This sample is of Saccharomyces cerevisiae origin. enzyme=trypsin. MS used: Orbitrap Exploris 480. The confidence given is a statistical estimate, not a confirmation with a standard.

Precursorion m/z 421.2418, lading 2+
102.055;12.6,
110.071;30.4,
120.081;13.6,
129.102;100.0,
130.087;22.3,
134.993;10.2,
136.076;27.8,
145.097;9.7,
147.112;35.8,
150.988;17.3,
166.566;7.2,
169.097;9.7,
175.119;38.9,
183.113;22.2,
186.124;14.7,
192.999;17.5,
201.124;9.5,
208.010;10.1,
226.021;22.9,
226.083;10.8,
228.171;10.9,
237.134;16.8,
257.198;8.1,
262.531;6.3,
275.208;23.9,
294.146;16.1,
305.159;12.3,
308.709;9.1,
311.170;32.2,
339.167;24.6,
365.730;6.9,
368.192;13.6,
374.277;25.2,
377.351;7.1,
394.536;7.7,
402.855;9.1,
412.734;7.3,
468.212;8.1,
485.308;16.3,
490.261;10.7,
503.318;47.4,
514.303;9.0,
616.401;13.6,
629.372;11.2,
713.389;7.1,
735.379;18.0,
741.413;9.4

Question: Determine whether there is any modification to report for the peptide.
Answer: Yes. The peptide carries the following: cyclisation to pyroglutamate on the N-terminus.

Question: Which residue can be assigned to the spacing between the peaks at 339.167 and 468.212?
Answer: The observed gap, 129.045, agrees with the residue mass of glutamate (E), 129.043.

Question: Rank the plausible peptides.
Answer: {"[Glu->pyro-Glu]-ENIEVKK": "90%"}

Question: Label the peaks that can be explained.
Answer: imm(E) 102.06, y1-H2O 129.10, y1-NH3 130.09, y1 147.11, b2 226.08, y2-H2O 257.20, y2 275.21, y5++ 308.71, a3 311.17, b3 339.17, y6++ 365.73, y3 374.28, precursor-NH3++ 412.73, b4 468.21, y4-H2O 485.31, y4 503.32, y5 616.40